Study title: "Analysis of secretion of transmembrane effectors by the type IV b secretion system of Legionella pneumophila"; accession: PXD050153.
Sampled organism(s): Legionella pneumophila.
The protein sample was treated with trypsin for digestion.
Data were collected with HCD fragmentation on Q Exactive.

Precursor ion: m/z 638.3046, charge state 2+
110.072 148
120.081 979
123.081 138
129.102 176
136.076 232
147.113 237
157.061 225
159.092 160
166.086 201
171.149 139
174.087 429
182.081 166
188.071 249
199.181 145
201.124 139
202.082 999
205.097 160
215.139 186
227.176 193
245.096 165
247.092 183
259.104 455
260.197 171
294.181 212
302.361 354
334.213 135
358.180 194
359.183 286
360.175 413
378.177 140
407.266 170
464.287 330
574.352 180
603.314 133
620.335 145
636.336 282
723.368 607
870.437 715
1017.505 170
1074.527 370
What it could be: {"NSGFFSGDGFLK": "99%"}
Elemental formula: C59H82N14O18 | Monoisotopic mass: 1274.5932 Da | Cleavages seen: 9 of 11 | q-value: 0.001 | Precursor neutral mass: 1274.595 Da | Order taken from the database: N1-S2, G7-D8
Fragment assignments: {"b2": 202.082, "imm(F)": 120.081, "y8": 870.437, "y7": 723.368, "b3": 259.104, "a2": 174.087, "y10": 1074.527, "y4": 464.287, "y6": 636.336, "y1": 147.113, "y1-H2O": 129.102, "y2": 260.197, "y3": 407.266, "y9": 1017.505, "int. GF": 205.097}